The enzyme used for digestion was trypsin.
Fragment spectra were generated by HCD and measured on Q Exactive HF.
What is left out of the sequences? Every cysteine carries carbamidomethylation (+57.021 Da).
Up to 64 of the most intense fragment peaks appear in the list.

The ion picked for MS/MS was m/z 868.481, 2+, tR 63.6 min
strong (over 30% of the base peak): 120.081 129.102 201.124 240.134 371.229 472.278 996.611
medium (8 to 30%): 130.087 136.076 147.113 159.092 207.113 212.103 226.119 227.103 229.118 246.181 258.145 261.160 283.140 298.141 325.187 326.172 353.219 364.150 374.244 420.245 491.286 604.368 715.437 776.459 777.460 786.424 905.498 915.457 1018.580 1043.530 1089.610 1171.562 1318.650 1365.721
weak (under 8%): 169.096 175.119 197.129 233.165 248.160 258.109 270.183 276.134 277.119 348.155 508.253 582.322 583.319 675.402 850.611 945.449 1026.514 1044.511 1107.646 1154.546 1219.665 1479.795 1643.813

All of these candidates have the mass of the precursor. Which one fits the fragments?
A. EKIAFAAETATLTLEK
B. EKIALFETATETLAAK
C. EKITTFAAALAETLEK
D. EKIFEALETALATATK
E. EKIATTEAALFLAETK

EKIFEALETALATATK, labeled D. The number of matched b and y ions is 4 for A, 5 for B, 6 for C, 13 for D and 5 for E.

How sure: secure
Assignments: 120.081: immonium F, 129.102: y1-H2O, 130.087: y1-NH3, 147.113: y1, 240.134: b2-H2O, 248.160: y2, 258.145: b2, 348.155: int(FEA), 353.219: b3-H2O, 371.229: b3, 420.245: y4, 491.286: y5, 604.368: y6, 675.402: y7, 776.459: y8, 786.424: b15-H2O++, 905.498: y9, 1018.580: y10, 1043.530: b9-H2O, 1044.511: b9-NH3, 1089.610: y11, 1365.721: y13